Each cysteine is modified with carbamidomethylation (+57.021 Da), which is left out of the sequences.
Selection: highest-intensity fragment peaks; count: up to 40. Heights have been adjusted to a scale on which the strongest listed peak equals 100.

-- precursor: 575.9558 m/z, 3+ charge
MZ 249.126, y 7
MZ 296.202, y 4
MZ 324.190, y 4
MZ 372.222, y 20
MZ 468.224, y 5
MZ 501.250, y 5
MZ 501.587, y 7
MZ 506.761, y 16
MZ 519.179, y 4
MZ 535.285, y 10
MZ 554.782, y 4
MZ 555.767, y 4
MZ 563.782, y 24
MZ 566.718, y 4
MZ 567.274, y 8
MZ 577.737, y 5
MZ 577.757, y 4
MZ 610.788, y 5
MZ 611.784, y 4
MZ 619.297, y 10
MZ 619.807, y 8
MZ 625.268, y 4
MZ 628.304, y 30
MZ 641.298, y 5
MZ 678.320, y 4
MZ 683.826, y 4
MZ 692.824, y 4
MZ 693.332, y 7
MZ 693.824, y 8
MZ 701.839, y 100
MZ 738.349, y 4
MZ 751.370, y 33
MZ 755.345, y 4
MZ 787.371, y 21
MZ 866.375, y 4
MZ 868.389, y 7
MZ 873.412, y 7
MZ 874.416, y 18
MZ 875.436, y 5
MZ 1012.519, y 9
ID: (pyro)-QLVFENPKHDYPQK - 0.99
Chemical formula: C80H116N20O23
Calculated monoisotopic mass: 1724.8522 Da
Explained intensity: 70%
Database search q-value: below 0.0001
Measured neutral mass: 1724.846 Da
Residues whose order the peaks leave open: Q1-L2, P7-K8, H9-D10, P12-K14
Annotated peaks:
MZ 249.126, y 7, label none
MZ 296.202, y 4, label none
MZ 324.190, y 4, label b3+
MZ 372.222, y 20, label y3+
MZ 468.224, y 5, label y11+++
MZ 501.250, y 5, label y12+++
MZ 501.587, y 7, label y12+++ isotope
MZ 506.761, y 16, label y8++
MZ 519.179, y 4, label none
MZ 535.285, y 10, label y4+
MZ 554.782, y 4, label y9-H2O++
MZ 555.767, y 4, label none
MZ 563.782, y 24, label y9++
MZ 566.718, y 4, label none
MZ 567.274, y 8, label none
MZ 577.737, y 5, label none
MZ 577.757, y 4, label none
MZ 610.788, y 5, label none
MZ 611.784, y 4, label none
MZ 619.297, y 10, label y10-H2O++
MZ 619.807, y 8, label none
MZ 625.268, y 4, label none
MZ 628.304, y 30, label y10++
MZ 641.298, y 5, label int. PKHDY
MZ 678.320, y 4, label none
MZ 683.826, y 4, label none
MZ 692.824, y 4, label none
MZ 693.332, y 7, label none
MZ 693.824, y 8, label none
MZ 701.839, y 100, label y11++
MZ 738.349, y 4, label int. PKHDYP
MZ 751.370, y 33, label y12++
MZ 755.345, y 4, label none
MZ 787.371, y 21, label y6+
MZ 866.375, y 4, label none
MZ 868.389, y 7, label none
MZ 873.412, y 7, label none
MZ 874.416, y 18, label none
MZ 875.436, y 5, label none
MZ 1012.519, y 9, label y8+

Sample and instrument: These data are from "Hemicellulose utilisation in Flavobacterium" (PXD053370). Species sampled: Flavobacterium sp. F52. Whole-cell proteomics of Flavobacterium strains grown on xyloglucan versus glucose as sole carbon source to identify the machinery for xyloglucan utilisation. Triplicate cultures were compared by label-free quantification, revealing an induced polysaccharide utilisation locus (XyGUL). Experimental condition: strain: DSM2064 (UW101); material: whole cells; medium: minimal A medium with glucose. Protein digestion was performed with trypsin. Instrument: Orbitrap Fusion.